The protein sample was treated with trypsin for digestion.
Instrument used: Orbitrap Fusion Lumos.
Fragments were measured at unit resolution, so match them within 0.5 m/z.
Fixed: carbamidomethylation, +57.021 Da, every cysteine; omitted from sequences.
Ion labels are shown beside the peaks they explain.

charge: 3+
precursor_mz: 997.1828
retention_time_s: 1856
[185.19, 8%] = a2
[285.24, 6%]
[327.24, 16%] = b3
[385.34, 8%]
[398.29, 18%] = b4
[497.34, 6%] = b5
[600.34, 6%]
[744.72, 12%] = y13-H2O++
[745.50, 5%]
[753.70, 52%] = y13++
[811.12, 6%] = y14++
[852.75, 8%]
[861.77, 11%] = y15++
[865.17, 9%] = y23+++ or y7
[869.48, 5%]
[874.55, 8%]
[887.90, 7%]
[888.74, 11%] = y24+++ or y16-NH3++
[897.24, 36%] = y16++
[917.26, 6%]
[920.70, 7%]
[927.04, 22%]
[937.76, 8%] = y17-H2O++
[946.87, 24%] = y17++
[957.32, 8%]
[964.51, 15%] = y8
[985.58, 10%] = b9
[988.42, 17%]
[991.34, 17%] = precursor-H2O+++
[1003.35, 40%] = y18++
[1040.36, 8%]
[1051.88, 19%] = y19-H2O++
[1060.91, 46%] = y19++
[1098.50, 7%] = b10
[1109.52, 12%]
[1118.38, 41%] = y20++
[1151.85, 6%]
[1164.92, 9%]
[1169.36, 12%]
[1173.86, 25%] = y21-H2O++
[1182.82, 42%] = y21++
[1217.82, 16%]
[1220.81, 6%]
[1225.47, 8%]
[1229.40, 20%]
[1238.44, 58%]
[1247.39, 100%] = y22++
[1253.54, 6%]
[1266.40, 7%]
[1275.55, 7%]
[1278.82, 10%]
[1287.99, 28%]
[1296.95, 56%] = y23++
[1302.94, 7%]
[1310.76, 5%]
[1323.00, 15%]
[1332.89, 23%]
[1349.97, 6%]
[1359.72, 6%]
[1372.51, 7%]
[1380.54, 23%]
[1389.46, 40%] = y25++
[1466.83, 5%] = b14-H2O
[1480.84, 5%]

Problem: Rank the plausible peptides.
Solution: VLNAVEEDDLVATDQSGIRVNPPERPR
Match confidence: almost certain, 99%
Other candidates: none in contention

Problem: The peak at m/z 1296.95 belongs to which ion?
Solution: m/z 1296.95 = y23++; the last 23 residues (VEEDDLVATDQSGIRVNPPERPR), charge 2+.

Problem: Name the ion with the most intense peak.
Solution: Ion: y22++. m/z: 1247.39. Corresponds to the last 22 residues (EEDDLVATDQSGIRVNPPERPR), charge 2+.